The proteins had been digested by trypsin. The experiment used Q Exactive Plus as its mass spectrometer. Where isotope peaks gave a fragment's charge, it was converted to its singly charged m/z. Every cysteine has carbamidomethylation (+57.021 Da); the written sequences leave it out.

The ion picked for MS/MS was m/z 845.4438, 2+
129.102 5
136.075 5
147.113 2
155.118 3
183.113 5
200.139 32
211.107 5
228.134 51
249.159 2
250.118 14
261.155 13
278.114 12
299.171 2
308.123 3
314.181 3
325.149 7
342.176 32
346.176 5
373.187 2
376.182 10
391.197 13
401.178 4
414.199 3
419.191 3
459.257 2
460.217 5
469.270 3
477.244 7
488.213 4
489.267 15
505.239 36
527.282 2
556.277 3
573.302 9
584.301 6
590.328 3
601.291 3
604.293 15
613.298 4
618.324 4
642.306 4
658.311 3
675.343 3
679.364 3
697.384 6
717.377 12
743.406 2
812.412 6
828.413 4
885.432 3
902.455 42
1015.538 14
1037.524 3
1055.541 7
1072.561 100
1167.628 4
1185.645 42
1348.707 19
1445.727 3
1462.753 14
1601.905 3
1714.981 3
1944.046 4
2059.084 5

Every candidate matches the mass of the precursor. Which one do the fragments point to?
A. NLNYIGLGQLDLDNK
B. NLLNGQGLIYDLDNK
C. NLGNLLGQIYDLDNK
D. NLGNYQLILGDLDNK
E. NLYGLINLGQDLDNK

Which one? A, NLNYIGLGQLDLDNK. b and y ions matched: 17 for A, 9 for B, 7 for C, 7 for D and 9 for E.

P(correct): 99%
Ion assignments: y1-H2O (129.102), Y immonium (136.075), y1 (147.113), a2 (200.139), b2-NH3 (211.107), b2 (228.134), int NY-CO (250.118), y2 (261.155), int NY (278.114), int LGQ (299.171), a3 (314.181), b3-NH3 (325.149), b3 (342.176), y3 (376.182), int LNY (391.197), int GQLD (414.199), a4 (477.244), b4-NH3 (488.213), y4 (489.267), b4 (505.239), a5 (590.328), b5-NH3 (601.291), y5 (604.293), b5 (618.324), b6 (675.343), y6 (717.377), y8-NH3 (885.432), y8 (902.455), y9 (1015.538), y10-NH3 (1055.541), y10 (1072.561), y11-H2O (1167.628), y11 (1185.645), y12 (1348.707), y13-NH3 (1445.727), y13 (1462.753)